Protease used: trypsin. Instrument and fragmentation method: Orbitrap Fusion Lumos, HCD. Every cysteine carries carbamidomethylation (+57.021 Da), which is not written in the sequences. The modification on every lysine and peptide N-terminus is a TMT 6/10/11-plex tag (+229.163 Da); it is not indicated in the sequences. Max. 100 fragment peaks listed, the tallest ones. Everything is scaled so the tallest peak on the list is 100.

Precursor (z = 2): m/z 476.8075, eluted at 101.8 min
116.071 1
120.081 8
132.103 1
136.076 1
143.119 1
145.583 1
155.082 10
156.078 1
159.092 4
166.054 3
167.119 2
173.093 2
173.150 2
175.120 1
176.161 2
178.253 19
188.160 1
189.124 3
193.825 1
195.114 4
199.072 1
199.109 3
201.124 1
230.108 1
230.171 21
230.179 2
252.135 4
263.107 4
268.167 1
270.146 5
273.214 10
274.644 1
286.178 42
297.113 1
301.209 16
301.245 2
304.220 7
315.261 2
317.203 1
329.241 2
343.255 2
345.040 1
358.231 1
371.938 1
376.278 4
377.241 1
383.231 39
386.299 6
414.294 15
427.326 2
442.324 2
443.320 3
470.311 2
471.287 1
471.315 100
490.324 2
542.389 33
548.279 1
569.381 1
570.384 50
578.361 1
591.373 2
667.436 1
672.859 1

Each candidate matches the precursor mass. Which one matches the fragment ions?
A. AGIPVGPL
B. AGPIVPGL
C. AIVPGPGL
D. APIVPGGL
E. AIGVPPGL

Final answer: E, AIGVPPGL. Matched b and y ions stand at 6 for A, 6 for B, 6 for C, 3 for D and 9 for E.

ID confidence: almost certain, 99%
Matched peaks: 132.103 is y1, 155.082 is int PG, 167.119 is int PP-CO, 189.124 is y2, 195.114 is int PP, 230.171 is cleaved tag, 252.135 is int PPG, 268.167 is y3-H2O, 273.214 is a1, 286.178 is y3, 301.209 is b1, 383.231 is y4, 386.299 is a2, 414.294 is b2, 443.320 is a3, 471.315 is b3, 542.389 is a4, 570.384 is b4, 667.436 is b5